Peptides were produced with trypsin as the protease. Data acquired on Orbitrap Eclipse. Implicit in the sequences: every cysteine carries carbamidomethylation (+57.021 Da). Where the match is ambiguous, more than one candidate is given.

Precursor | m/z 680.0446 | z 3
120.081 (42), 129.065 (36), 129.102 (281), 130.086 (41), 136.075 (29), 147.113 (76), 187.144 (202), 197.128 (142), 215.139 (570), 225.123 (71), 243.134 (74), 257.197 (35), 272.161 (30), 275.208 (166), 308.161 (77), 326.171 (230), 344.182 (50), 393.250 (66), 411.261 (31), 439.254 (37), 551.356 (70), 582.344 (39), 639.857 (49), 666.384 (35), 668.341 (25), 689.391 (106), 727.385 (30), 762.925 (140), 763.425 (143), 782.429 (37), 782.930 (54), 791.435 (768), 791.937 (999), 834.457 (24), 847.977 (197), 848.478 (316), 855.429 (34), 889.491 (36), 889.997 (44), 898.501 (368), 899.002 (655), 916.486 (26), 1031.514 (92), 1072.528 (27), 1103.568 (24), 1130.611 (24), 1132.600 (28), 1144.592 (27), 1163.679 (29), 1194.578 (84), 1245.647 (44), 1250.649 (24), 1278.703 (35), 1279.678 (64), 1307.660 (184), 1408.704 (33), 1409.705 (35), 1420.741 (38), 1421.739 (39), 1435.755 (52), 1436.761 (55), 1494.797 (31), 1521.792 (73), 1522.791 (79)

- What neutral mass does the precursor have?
  Subtract 1.00728 from the m/z and multiply the result by 3: 2037.112 Da.

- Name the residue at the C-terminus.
  Residue: lysine (K).

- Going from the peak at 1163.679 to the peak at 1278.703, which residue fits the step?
  Spacing 115.024 -> aspartate (D), residue mass 115.027.

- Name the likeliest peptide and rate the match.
  EITLGFVDLLRDDYIKK, 99%

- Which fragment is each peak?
  - Imm-F, 120.081
- y1-H2O, 129.102
- y1-NH3, 130.086
- Imm-Y, 136.075
- y1, 147.113
- a2, 215.139
- b2-H2O, 225.123
- b2, 243.134
- y2-H2O, 257.197
- internal TLG, 272.161
- y2, 275.208
- b3-H2O, 326.171
- b3, 344.182
- b4-H2O, 439.254
- y4, 551.356
- y9++, 582.344
- y10++, 639.857
- y5, 666.384
- y11++, 689.391
- y12++, 762.925
- y12++ isotope, 763.425
- y13-H2O++, 782.429
- y13-NH3++, 782.930
- y13++, 791.435
- y13++ isotope, 791.937
- y14++, 847.977
- y14++ isotope, 848.478
- y15-H2O++, 889.491
- y15-H2O++ isotope, 889.997
- y15++, 898.501
- y15++ isotope, 899.002
- y9, 1163.679
- y10, 1278.703

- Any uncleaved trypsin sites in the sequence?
  Missed cleavage count: 2; located after R11 and K16.

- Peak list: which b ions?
  b2 and b3.